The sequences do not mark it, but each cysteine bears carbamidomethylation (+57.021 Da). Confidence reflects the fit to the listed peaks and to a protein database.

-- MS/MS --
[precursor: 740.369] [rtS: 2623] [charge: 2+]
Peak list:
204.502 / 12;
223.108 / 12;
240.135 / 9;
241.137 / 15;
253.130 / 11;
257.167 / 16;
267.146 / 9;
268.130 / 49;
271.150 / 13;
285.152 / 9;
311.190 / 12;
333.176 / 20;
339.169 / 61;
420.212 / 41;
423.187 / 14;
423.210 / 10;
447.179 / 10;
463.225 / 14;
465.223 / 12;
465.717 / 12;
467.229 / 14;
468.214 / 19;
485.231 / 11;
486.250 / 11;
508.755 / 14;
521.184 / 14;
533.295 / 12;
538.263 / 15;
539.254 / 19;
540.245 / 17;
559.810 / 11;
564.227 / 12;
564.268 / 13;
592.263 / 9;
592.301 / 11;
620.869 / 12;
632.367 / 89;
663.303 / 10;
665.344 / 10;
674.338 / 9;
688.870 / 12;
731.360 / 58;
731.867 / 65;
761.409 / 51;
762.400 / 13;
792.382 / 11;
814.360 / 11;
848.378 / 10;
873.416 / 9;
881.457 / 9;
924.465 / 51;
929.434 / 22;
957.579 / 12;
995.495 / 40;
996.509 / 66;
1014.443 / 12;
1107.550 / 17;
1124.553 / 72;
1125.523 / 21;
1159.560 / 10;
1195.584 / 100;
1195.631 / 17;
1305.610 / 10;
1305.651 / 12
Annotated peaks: -
Call: no reliable match

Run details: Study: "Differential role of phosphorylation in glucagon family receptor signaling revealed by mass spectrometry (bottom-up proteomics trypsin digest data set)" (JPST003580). organism=Homo sapiens. Sample details: strain: FreeStyle 293-F; material: cells; treatment: glucagon (1-29); dose: 1 µM; time: 10 min. Enzyme used for proteolysis: trypsin.